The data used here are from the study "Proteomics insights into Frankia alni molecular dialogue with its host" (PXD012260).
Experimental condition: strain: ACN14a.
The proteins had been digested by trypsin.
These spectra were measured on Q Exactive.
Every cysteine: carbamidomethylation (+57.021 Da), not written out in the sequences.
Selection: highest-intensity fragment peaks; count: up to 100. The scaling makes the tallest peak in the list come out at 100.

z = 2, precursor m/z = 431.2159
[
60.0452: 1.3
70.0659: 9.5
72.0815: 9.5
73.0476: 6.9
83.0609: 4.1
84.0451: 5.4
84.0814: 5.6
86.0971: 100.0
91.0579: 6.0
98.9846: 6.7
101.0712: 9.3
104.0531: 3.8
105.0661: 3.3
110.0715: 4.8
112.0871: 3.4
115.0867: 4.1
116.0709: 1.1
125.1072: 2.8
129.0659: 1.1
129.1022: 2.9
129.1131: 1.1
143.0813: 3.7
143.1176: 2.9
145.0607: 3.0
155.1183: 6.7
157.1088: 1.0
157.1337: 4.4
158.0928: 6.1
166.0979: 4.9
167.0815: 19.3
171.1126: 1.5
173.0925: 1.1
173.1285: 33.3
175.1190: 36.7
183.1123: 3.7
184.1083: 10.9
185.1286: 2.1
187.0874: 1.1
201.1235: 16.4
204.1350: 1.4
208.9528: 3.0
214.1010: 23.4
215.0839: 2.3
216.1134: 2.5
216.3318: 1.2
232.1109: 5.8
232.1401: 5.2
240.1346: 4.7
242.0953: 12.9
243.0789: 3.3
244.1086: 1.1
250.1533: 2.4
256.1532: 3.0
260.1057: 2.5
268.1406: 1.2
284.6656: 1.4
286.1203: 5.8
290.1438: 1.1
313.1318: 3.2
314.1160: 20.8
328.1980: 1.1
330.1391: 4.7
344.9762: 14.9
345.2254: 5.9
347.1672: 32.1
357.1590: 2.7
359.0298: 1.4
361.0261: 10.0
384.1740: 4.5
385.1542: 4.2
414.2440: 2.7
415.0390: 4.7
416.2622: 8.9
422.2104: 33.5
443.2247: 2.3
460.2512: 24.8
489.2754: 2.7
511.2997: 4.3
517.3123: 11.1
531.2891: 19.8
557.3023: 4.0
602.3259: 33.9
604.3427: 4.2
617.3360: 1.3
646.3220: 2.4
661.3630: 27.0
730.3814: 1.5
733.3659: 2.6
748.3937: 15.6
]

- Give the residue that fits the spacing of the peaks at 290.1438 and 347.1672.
  A residue mass of 57.0215, that of glycine (G), matches the observed gap of 57.0234.

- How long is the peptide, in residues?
  8 amino acid residues.

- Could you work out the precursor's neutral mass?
  860.417 Da, calculated as (m/z − 1.00728) × 2.

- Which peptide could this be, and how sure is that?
  QMAAIGDR, firm, 99%

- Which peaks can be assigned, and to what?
  Imm-Q-NH3	84.0451
Imm-L/I	86.0971
a1	101.0712
Imm-M	104.0531
Imm-R-NH3	112.0871
int AA-CO	115.0867
Imm-R	129.1131
int AA	143.0813
int IG-CO	143.1176
y1-H2O	157.1088
int AI-CO	157.1337
y1-NH3	158.0928
int IG	171.1126
y1	175.1190
int AI	185.1286
a2	232.1109
b2-H2O	242.0953
b2-NH3	243.0789
b2	260.1057
y2	290.1438
b3-H2O	313.1318
b3-NH3	314.1160
y3-NH3	330.1391
y3	347.1672
b4-H2O	384.1740
b4-NH3	385.1542
parent-H2O^2+	422.2104
y4-NH3	443.2247
y4	460.2512
y5	531.2891
y6	602.3259
y7	733.3659
Likely interfering peptide: LSGSTALGR (2+), giving b2 201.1235, y2 232.1401, y3 345.2254, y4 416.2622, y5 517.3123, y6 604.3427, y7 661.3630, y8 748.3937